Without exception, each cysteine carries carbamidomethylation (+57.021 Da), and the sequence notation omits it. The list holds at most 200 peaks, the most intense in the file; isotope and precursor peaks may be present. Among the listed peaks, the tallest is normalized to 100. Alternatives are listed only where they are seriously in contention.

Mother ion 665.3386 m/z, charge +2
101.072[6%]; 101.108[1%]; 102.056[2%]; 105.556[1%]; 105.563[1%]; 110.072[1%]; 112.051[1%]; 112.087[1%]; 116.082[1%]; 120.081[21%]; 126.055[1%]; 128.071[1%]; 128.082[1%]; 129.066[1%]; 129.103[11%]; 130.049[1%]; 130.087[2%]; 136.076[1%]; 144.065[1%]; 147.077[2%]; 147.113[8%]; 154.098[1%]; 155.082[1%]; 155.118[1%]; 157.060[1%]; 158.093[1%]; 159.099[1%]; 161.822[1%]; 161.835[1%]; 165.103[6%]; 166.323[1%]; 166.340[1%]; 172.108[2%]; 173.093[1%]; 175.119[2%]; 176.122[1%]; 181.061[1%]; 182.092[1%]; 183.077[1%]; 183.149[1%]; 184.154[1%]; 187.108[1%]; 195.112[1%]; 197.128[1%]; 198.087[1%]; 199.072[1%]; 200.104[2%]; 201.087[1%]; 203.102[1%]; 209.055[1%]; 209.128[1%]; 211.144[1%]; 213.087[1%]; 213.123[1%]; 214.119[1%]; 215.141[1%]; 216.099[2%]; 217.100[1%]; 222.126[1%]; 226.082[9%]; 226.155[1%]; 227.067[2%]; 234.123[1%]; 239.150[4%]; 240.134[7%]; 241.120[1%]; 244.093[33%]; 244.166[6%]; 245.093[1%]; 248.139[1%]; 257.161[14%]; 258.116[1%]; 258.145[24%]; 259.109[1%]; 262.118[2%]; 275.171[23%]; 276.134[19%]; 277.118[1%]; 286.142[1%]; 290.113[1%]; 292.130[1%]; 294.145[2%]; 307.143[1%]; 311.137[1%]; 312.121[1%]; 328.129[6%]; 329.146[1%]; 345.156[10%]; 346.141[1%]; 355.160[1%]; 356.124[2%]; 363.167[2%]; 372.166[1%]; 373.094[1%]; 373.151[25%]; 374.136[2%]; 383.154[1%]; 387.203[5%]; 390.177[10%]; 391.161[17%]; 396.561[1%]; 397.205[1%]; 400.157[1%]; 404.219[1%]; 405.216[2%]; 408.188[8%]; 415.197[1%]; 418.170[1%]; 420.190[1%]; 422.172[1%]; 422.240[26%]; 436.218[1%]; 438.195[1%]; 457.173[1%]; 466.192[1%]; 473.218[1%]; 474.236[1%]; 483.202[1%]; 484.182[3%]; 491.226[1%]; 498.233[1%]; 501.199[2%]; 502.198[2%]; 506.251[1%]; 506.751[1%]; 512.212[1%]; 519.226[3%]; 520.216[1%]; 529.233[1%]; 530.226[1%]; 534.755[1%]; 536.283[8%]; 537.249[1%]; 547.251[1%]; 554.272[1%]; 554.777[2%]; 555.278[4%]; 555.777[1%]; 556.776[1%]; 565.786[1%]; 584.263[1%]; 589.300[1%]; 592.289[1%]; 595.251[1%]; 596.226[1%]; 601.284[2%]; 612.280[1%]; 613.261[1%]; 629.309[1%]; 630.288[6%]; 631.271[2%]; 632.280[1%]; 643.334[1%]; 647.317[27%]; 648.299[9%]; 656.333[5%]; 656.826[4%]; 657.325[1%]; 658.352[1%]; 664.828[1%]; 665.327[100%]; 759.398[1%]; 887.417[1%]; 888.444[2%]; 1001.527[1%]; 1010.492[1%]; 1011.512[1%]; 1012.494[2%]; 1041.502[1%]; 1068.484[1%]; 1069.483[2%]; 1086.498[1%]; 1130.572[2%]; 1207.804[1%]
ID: QAEIETREEPK
Est. probability: 90%
Competing matches: none
Calculated mass: 1328.6572 Da
Share of listed intensity explained: 11%
Backbone bonds with an ion: 7 of 10
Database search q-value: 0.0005
Protein: PSP proline-rich domain-containing protein (sftb-2, O16997)
Order taken from the database: Q1-A2, R7-E9
Explained peaks: 147.113 (y1) | 244.166 (y2) | 658.352 (y5) | 759.398 (y6) | 888.444 (y7) | 1001.527 (y8) | 1130.572 (y9) | 565.786 (y9++) | 200.104 (b2) | 329.146 (b3) | 1086.498 (b9) | 592.289 (b10++) | 129.103 (y1-H2O) | 130.087 (y1-NH3) | 226.155 (y2-H2O) | 182.092 (b2-H2O) | 183.077 (b2-NH3) | 311.137 (b3-H2O) | 312.121 (b3-NH3) | 1069.483 (b9-NH3) | 534.755 (b9-H2O++) | 101.072 (a1) | 172.108 (a2) | 656.333 (parent-H2O++) | 656.826 (parent-NH3++) | 101.108 (imm(K)) | 102.056 (imm(E)) | 112.087 (imm(R-NH3)) | 657.325 (parent-NH3++ isotope)

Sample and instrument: The study's record names Caenorhabditis elegans and Homo sapiens. For digestion, trypsin was used. Instrument and fragmentation method: Q Exactive HF, HCD.